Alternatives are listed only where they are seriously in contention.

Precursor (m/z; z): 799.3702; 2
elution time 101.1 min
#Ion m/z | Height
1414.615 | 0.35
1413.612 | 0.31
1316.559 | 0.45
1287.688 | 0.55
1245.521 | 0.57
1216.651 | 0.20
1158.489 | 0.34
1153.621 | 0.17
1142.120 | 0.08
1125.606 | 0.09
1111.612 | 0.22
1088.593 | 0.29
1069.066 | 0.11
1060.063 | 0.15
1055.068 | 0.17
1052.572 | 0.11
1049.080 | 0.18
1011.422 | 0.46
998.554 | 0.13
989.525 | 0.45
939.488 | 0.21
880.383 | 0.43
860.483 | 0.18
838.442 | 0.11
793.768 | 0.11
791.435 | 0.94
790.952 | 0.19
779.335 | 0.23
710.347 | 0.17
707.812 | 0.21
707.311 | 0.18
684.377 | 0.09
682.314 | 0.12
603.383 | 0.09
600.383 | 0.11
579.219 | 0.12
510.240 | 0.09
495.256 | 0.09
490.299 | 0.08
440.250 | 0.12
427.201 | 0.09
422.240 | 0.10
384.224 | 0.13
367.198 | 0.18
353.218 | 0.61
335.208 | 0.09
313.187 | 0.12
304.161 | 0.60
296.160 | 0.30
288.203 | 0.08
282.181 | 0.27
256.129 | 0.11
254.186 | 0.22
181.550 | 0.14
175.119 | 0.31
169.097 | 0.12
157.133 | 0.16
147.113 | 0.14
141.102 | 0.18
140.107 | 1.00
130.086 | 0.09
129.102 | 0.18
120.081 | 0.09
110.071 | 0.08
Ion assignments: 175.119 = y1+ +R | 304.161 = y2+ +E | 579.219 = y4+ +C(+57.02)D | 779.335 = y6+ +SI | 880.383 = y7+ +T | 1011.422 = y8+ +M | 1158.489 = y9+ +F | 1245.521 = y10+ +S | 1316.559 = y11+ +A | 1413.612 = y12+ +P | 707.311 = y12++ | 282.181 = b2+ +K(+56.03)P | 353.218 = b3+ +A | 440.250 = b4+ +S | 335.208 = b3-H2O+ | 422.240 = b4-H2O+ | 157.133 = a1+ | 254.186 = a2+ | 256.129 = internal-PAS | 120.081 = Imm-F | 707.812 = y12++ isotope | 1414.615 = y12+ isotope
Top hit: K(+56.03)PASFMTSIC(+57.02)DER
Confidence: probable
Precursor mass error: -1.1 ppm; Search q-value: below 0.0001; Source protein: ATP-citrate synthase (ACLY, P53396); Position in protein: 836-848; Taxon: Homo sapiens

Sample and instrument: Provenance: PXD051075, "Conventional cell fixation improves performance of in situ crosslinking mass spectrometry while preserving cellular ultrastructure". Species in the dataset: Escherichia coli and Homo sapiens. Live, formaldehyde-fixed or fixed+permeabilized A549 cells labeled with 1 mM NHS ester for 30 min, Tris-quenched, formaldehyde reversed by boiling, SP3 cleanup, trypsin digest, C18 ZipTip; nanoLC C18 50 cm, Orbitrap Eclipse DDA stepped HCD. Digestion protease: trypsin. Run on Orbitrap Eclipse, fragmented with HCD.